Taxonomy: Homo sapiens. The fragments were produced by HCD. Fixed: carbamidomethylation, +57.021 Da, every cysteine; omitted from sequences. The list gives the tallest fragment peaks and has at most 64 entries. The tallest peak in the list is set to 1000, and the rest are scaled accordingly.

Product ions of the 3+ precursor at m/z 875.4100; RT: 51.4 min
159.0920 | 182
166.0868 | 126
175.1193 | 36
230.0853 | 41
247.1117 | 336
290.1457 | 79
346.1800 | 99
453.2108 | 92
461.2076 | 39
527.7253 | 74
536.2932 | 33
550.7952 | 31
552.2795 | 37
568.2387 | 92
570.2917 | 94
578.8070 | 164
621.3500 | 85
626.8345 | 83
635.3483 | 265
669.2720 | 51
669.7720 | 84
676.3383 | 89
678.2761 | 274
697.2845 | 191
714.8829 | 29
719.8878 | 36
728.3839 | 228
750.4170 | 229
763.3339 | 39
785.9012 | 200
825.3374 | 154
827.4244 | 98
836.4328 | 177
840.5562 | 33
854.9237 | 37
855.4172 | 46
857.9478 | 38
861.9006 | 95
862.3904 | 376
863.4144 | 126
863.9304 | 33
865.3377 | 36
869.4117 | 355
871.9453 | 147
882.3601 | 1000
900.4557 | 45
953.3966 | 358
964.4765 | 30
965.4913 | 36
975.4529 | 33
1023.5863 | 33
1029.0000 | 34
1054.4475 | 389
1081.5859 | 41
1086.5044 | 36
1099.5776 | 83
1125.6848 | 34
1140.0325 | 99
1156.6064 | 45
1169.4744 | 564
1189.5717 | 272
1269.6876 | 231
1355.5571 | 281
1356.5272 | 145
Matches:
1. VM[Oxidation]VDSKPVNLGLWDTAGQEDYDR	0.90
Calculated mass: 2623.2224 Da
Bonds covered: 17 of 22
From protein: Ras-related C3 botulinum toxin substrate 2 (RAC2, P15153)
Protein positions: 44-66
Protein's organism: Homo sapiens
Fragment assignments: [(159.09, "imm. W"), (175.12, "y1"), (247.11, "b2"), (290.15, "y2"), (346.18, "b3"), (453.21, "y3"), (461.21, "b4"), (527.73, "y9++"), (568.24, "y4"), (570.29, "b11-NH3++"), (578.81, "b11++"), (626.83, "b12-NH3++"), (635.35, "b12++"), (669.27, "y11-H2O++"), (669.77, "y11-NH3++"), (676.34, "b6"), (678.28, "y11++"), (697.28, "y5"), (728.38, "b13++"), (763.33, "y13++"), (785.90, "b14++"), (825.34, "y6"), (827.42, "b15-H2O++"), (836.43, "b15++"), (865.34, "y7-NH3"), (869.41, "parent-H2O+++"), (871.95, "b16++"), (882.36, "y7"), (900.46, "b17++"), (953.40, "y8"), (964.48, "b18++"), (1029.00, "b19++"), (1054.45, "y9"), (1099.58, "b10"), (1140.03, "y20++"), (1156.61, "b11"), (1169.47, "y10"), (1189.57, "y21++"), (1269.69, "b12"), (1355.56, "y11")]